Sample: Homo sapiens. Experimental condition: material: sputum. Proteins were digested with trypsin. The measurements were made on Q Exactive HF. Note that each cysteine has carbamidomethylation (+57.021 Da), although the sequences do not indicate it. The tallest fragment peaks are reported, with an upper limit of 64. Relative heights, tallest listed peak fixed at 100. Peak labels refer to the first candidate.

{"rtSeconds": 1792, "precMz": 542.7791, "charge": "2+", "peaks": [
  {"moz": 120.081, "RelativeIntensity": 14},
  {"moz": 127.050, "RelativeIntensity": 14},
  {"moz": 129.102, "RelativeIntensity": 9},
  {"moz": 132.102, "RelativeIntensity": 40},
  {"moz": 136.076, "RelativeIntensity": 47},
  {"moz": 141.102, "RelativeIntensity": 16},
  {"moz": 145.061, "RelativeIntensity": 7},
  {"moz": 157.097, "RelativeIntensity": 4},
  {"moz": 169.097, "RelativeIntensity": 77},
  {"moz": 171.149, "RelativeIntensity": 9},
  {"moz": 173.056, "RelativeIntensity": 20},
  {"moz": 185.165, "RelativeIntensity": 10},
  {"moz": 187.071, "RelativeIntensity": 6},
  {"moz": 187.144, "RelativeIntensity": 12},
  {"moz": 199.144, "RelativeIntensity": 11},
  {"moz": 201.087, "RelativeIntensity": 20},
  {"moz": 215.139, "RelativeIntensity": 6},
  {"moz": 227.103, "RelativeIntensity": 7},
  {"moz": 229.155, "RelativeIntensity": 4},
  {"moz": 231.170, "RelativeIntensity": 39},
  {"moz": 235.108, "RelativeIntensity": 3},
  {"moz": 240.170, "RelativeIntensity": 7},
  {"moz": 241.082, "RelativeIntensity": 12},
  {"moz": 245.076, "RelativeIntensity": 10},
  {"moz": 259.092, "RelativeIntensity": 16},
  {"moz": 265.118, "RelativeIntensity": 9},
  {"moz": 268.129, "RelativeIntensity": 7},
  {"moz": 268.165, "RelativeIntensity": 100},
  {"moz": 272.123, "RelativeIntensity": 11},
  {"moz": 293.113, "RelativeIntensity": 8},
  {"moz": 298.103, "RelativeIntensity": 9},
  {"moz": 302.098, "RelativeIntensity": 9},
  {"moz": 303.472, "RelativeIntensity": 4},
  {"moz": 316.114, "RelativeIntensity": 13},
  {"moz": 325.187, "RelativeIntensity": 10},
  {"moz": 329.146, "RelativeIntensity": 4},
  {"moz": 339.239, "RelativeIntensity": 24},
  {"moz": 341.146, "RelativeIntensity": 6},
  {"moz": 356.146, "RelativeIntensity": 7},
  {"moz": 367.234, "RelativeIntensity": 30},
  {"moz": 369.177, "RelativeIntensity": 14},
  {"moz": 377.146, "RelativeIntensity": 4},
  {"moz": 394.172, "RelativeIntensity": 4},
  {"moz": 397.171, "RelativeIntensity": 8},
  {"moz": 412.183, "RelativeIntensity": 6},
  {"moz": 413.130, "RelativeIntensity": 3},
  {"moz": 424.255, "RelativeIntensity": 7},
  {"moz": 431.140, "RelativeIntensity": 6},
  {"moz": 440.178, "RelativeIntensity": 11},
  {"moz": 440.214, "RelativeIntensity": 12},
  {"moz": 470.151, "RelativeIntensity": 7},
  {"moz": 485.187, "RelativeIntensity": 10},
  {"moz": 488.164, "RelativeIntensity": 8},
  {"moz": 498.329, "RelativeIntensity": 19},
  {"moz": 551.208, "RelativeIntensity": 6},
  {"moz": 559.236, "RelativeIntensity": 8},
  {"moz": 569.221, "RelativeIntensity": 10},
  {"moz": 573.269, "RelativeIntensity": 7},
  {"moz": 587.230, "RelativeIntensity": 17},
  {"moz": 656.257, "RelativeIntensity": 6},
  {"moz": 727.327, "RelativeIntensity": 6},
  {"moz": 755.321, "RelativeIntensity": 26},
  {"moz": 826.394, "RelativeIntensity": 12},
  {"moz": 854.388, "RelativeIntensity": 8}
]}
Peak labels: [(132.102, "y_1"), (231.170, "y_2"), (498.329, "y_5"), (173.056, "b_2"), (302.098, "b_3"), (431.140, "b_4"), (488.164, "b_5"), (587.230, "b_6"), (755.321, "b_8"), (854.388, "b_9"), (413.130, "b_4-H2O"), (470.151, "b_5-H2O"), (569.221, "b_6-H2O"), (145.061, "a_2"), (559.236, "a_6"), (727.327, "a_8"), (826.394, "a_9"), (268.165, "internal VPA"), (298.103, "internal EEG-H2O"), (316.114, "internal EEG"), (325.187, "internal GVPA"), (367.234, "internal VPAV")]
Proposed peptides:
  GDEEGVPAVVI [confident, 99%]
Mods: none; Elemental formula: C47H77N11O18; Precursor mass error: -1.1 ppm; From protein: Plastin-2 (LCP1, P13796); Position in protein: 310-320; Organism: Homo sapiens; Observed mass: 1083.544 Da; Specificity: one end was not made by the enzyme